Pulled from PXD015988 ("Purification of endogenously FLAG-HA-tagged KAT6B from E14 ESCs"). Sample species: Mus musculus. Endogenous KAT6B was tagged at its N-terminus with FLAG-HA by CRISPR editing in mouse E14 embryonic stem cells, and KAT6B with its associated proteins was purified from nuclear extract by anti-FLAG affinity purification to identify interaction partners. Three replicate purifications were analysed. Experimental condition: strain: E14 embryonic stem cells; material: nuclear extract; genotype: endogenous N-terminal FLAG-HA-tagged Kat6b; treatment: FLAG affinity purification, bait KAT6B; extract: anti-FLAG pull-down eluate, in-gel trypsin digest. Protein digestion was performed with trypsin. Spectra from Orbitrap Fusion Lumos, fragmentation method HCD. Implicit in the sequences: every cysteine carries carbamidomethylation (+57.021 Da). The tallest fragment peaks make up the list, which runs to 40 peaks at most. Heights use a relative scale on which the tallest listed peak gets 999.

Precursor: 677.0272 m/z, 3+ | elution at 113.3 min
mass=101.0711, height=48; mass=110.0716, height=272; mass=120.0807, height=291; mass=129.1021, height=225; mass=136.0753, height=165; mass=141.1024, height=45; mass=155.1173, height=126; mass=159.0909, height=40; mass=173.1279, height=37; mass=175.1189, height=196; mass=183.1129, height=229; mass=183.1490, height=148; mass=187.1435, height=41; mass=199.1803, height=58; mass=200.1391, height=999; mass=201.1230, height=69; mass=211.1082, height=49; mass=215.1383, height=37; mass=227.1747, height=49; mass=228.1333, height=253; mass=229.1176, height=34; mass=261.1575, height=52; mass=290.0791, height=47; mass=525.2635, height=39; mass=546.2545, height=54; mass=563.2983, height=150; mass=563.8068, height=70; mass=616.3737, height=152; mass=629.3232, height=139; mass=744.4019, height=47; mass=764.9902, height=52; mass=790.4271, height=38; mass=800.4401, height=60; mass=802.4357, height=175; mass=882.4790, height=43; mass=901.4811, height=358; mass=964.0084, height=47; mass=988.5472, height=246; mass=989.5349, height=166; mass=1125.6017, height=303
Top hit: NLSDLFTIHSVADVQTLR
Confidence in the match: 0.90
Error: -2.1 ppm; Bonds covered: 7 of 17; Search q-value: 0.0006
Assignments: [(175.12, "y(1)"), (616.37, "y(5)"), (802.44, "y(7)"), (988.55, "y(9)"), (1125.60, "y(10)"), (563.30, "y(10)++"), (800.44, "y(14)++"), (901.48, "y(16)++"), (228.13, "b(2)"), (211.11, "b(2)-NH3"), (525.26, "b(5)-H2O"), (200.14, "a(2)"), (173.13, "int(LS-CO)"), (183.11, "int(LS-H2O)"), (187.14, "int(TI-CO)"), (201.12, "int(LS)"), (215.14, "int(TI)"), (229.12, "int(DL)"), (261.16, "int(LF)"), (101.07, "Q immonium"), (110.07, "H immonium"), (120.08, "F immonium")]